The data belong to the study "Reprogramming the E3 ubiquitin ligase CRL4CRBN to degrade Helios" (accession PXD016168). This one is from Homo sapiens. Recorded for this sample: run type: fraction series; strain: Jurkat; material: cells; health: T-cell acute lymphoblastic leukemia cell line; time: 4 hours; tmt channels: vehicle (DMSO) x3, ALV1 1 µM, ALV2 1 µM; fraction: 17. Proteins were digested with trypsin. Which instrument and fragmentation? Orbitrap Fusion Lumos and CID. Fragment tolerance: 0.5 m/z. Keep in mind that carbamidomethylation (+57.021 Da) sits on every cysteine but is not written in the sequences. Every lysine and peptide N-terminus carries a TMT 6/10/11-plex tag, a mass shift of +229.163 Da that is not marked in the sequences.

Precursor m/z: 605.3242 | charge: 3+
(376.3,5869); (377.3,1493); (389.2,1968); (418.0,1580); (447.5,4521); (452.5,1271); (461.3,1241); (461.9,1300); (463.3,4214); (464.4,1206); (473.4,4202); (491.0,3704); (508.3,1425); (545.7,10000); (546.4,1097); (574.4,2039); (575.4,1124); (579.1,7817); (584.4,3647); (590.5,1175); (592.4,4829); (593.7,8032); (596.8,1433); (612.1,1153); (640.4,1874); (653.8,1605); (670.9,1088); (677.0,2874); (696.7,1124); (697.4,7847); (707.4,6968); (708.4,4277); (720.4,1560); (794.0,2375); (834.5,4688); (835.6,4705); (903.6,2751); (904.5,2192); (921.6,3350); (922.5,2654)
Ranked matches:
  MFVGGLSWDT[+27.9949]SK (60%)
  MFVGGLSWDTS[+27.9949]K (30%)
The doubt is over which residue is modified.
From protein: Heterogeneous nuclear ribonucleoprotein A/B (HNRNPAB, Q99729)
Protein positions: 71-82
Species: Homo sapiens
Measured neutral mass: 1812.951 Da
Explained peaks for the first candidate:
  376.3 y1
  377.3 y1 13C
  418.0 b6++
  447.5 y5++
  461.3 b7++
  463.3 y2
  464.4 y2 13C
  491.0 y6++
  508.3 b2
  592.4 y3
  612.1 b9++
  653.8 y10++
  707.4 y4
  834.5 b6
  903.6 b7-H2O
  921.6 b7